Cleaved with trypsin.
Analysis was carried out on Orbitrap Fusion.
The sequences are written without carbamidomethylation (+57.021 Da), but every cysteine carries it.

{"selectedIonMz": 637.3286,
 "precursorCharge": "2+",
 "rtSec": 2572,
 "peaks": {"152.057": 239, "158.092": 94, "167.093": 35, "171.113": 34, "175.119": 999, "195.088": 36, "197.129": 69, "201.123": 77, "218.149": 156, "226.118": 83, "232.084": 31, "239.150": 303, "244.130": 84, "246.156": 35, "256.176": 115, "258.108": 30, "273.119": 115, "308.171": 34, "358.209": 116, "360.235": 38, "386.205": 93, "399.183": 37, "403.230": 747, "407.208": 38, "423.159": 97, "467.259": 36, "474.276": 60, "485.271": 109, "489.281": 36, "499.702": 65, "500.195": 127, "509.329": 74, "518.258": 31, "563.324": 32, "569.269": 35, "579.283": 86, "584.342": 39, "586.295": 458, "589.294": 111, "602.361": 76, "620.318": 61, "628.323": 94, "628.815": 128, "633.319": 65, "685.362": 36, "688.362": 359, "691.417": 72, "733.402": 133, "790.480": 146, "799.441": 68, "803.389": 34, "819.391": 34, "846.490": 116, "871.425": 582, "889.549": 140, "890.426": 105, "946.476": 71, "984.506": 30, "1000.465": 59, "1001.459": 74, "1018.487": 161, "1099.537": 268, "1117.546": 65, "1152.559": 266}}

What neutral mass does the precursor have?
1272.643 Da, obtained as 2 × (m/z − 1.00728).

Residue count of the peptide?
Number of residues: 11.

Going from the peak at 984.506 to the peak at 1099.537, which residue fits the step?
It works out to 115.031, which fits aspartate (D) (residue mass 115.027).

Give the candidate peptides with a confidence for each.
#1 VRQSDVADLDR | confident, 99%

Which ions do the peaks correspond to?
y1-17 at 158.092, internal VA at 171.113, y1 at 175.119, b2-17 at 239.150, b2 at 256.176, y2-17 at 273.119, y3-17 at 386.205, y3 at 403.230, y4 at 518.258, b5-17 at 569.269, y10-17(2+) at 579.283, b5 at 586.295, y5 at 589.294, parent-18(2+) at 628.323, parent-17(2+) at 628.815, b6 at 685.362, y6 at 688.362, y7 at 803.389, b8 at 871.425, y8 at 890.426, b9 at 984.506, y9-18 at 1000.465, y9-17 at 1001.459, y9 at 1018.487, b10 at 1099.537

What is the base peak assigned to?
Peak at m/z 175.119, assigned y1: the last residue (R), charge 1+.